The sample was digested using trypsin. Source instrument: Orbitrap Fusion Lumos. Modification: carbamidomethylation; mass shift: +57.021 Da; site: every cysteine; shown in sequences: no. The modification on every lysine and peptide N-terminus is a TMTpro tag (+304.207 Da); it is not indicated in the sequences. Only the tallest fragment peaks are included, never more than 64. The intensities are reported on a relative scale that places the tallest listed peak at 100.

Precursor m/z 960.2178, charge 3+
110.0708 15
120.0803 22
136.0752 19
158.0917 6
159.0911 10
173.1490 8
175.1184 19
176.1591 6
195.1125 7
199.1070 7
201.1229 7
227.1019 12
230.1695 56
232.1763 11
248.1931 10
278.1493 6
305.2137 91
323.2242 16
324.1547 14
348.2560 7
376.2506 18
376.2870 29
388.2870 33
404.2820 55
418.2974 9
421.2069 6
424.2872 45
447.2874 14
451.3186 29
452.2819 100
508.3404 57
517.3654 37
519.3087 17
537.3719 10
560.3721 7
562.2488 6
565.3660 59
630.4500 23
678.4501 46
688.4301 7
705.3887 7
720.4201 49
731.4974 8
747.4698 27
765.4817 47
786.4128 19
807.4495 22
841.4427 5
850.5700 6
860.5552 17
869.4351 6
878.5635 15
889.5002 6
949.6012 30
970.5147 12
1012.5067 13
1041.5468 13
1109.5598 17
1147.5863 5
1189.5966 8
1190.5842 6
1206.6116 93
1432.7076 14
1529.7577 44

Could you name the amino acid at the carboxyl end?
Arginine, R.

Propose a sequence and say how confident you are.
VLLTWKPPEPPPETSFIYR
Conf.: secure, 99%
Also possible: none

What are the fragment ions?
120.08  Imm-F
136.08  Imm-Y
158.09  y1-NH3+
159.09  Imm-W
175.12  y1+
305.21  cleaved tag
324.15  internal-PPE
376.29  a1+
404.28  b1+
421.21  internal-PPEP
517.37  b2+
562.25  internal-PETSF
630.45  b3+
731.50  b4+
786.41  y6+
1012.51  y8+
1109.56  y9+
1189.60  y10-NH3+
1206.61  y10+
1432.71  y12+
1529.76  y13+

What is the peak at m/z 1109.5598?
m/z 1109.5598 is identified as y9+, representing the last 9 residues (PPETSFIYR), charge 1+.